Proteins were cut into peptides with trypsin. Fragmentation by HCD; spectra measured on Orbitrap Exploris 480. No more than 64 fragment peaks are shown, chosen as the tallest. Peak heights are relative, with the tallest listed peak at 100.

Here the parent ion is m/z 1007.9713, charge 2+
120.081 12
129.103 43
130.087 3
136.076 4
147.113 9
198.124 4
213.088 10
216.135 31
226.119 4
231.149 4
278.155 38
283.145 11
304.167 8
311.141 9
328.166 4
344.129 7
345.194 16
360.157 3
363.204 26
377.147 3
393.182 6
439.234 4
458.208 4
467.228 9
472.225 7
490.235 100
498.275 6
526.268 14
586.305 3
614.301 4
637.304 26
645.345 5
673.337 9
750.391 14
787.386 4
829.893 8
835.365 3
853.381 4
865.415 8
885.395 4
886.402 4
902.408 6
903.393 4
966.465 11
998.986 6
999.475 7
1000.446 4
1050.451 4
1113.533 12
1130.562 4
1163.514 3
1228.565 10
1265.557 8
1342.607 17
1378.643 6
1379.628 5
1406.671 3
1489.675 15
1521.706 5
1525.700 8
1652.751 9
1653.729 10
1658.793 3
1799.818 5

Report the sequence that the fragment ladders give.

Converting the precursor at m/z 1007.9713 (2+) to neutral mass gives 2013.928 Da.

y ions read from the C-terminal end; the starting point is water plus a proton (19.018):
y1 147.113: +128.095 = K
y2 278.155: +131.042 = M
y3 393.182: +115.027 = D
y4 490.235: +97.053 = P
y5 637.304: +147.069 = F
y6 750.391: +113.087 = L/I
y7 865.415: +115.024 = D
y8 966.465: +101.050 = T
y9 1113.533: +147.068 = F
y10 1228.565: +115.032 = D
y11 1342.607: +114.042 = N
y12 1489.675: +147.068 = F
y13 1652.751: +163.076 = Y
y14 1799.818: +147.067 = F
From the end of the y ladder to the whole peptide (MH+): 215.12 = possibly K + S

From a start of one proton (1.007), the b ions read from the N-terminal end:
b2 216.135: +215.128 = possibly K + S
b3 363.204: +147.069 = F
b4 526.268: +163.064 = Y
b5 673.337: +147.069 = F
b6 787.386: +114.049 = N
b7 902.408: +115.022 = D
b(n) 1265.557: +363.149 = a stretch of undetermined residues
b(n) 1378.643: +113.086 = L/I
b(n) 1525.700: +147.057 = F

Putting the steps together: <215.128>FYFNDFTDLFPDMK. This is not a full sequence. Mass does not tell L from I, so L stands for either.

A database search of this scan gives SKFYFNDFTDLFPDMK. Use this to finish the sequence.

SK accounts for the 215.128 gap (calc. 215.127).
Its calculated mass is 2013.918 Da, and the precursor gives 2013.928.

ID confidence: almost certain
Annotated peaks: y4 at 490.235, y1-H2O at 129.103, y2 at 278.155, b2 at 216.135, b3 at 363.204, y5 at 637.304, y11 at 1342.607, b3-H2O at 345.194, y12 at 1489.675, b4 at 526.268, y6 at 750.391, y9 at 1113.533, imm(F) at 120.081, int(FY-CO) at 283.145, y8 at 966.465, int(PD) at 213.088, y10 at 1228.565, int(FY) at 311.141, y1 at 147.113, y13 at 1652.751, b5 at 673.337, y7 at 865.415, b12 at 1525.700, b10 at 1265.557, y4-H2O at 472.225, int(PDM) at 344.129, b11 at 1378.643, b7 at 902.408, y3 at 393.182, a4 at 498.275, y14 at 1799.818, a5 at 645.345, b2-H2O at 198.124, imm(Y) at 136.076, int(KFY) at 439.234, b6 at 787.386, int(FYF) at 458.208, int(FND) at 377.147, y1-NH3 at 130.087, int(FPD) at 360.157, int(KFYF) at 586.305